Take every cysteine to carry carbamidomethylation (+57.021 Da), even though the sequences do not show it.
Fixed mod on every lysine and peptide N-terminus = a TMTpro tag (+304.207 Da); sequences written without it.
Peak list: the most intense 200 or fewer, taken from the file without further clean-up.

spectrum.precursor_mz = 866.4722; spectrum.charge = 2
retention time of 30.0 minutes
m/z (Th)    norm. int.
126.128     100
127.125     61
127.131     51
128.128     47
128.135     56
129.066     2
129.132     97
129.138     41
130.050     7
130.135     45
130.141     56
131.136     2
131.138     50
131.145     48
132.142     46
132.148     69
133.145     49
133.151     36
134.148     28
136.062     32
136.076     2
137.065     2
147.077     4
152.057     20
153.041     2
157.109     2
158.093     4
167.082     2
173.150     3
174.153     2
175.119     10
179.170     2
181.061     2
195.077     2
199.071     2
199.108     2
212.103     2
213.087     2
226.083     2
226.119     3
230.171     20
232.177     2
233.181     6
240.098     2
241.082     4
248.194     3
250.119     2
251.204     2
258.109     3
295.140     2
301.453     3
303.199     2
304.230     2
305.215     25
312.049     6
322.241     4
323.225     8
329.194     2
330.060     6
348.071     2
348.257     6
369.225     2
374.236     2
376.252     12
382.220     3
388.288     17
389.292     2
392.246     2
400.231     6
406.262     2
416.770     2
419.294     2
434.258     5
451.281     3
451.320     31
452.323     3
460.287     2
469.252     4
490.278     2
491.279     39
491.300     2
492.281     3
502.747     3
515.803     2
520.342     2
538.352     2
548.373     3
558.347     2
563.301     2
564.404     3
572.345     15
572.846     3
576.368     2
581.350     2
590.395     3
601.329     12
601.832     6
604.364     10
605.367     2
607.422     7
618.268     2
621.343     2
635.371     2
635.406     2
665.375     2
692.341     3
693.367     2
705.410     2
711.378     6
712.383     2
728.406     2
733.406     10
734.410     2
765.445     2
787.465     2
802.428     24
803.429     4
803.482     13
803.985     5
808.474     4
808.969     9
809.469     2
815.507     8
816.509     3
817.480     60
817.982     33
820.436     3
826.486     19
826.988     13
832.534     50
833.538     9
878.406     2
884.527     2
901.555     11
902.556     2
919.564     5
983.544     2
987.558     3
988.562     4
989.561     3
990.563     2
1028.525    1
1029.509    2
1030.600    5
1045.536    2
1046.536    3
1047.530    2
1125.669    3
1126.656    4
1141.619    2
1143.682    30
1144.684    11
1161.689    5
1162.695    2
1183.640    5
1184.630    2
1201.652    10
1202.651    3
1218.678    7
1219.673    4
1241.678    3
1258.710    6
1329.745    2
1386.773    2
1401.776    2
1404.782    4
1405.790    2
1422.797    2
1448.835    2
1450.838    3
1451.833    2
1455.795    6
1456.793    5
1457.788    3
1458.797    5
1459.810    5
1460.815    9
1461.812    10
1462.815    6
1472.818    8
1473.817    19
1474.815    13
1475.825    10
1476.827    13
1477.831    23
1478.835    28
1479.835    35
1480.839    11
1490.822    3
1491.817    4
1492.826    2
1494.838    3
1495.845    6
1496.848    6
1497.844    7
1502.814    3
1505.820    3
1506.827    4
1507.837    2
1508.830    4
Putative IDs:
1. ADLES[+79.9663]PQRK: 0.99
Modified residues: phosphorylation on S5
Formula: C59[13C]14H125N16[15N]4O25P
Theoretical neutral mass: 1730.9213 Da
Precursor error: +4.9 ppm
Backbone bonds with an ion: 7 of 8
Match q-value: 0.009
Protein match: Krueppel-like factor 13 (Klf13, Q9JJZ6)
Taxon: Mus musculus
Measured neutral mass: 1730.930 Da
Residues whose order the peaks leave open: P6-Q7
Fragment matches:
tag reporter 126.128
tag reporter 127.125
tag reporter 127.131
tag reporter 128.128
tag reporter 128.135
tag reporter 129.132
tag reporter 129.138
tag reporter 130.135
tag reporter 130.141
tag reporter 131.136
tag reporter 131.138
tag reporter 131.145
tag reporter 132.142
tag reporter 132.148
tag reporter 133.145
tag reporter 133.151
tag reporter 134.148
cleaved tag 305.215
a1 348.257
b1 376.252
PQR internal 382.220
y4++ 416.770
y5-H3PO4++ 451.281
y1 451.320
y1 iso1 452.323
b2 491.279
b2 iso1 492.281
y6-H3PO4++ 515.803
y7-H3PO4++ 572.345
y7-H3PO4++ iso1 572.846
a3 576.368
y2-NH3 590.395
b3 604.364
b3 iso1 605.367
y2 607.422
a4 705.410
b4 733.406
b4 iso1 734.410
b5-H3PO4 802.428
b5-H3PO4 iso1 803.429
y4-NH3 815.507
y4-NH3 iso1 816.509
precursor-H3PO4++ 817.480
precursor-H3PO4++ iso1 817.982
y4 832.534
y4 iso1 833.538
y5-H3PO4 901.555
y5-H3PO4 iso1 902.556
y6-H3PO4 1030.600
y7-H3PO4 1143.682
y7-H3PO4 iso1 1144.684
b8-H3PO4 1183.640
y8-H3PO4 1258.710

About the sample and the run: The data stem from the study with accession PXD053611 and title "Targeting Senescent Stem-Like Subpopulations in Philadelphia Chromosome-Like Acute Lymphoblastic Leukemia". Sample origin: Mus musculus. Sample conditions: run type: fraction series; material: leukemia cells from xenograft; health: CRLF2-rearranged Ph-like B-cell acute lymphoblastic leukemia; treatment: ruxolitinib in vivo; extract: TiO2 phosphopeptide enrichment; mixed channels: ruxolitinib 0, 3, 7, 28, 56 days in two xenograft models; fraction: 3. Digested with trypsin. Fragmentation was carried out by HCD, with Q Exactive HF as the instrument.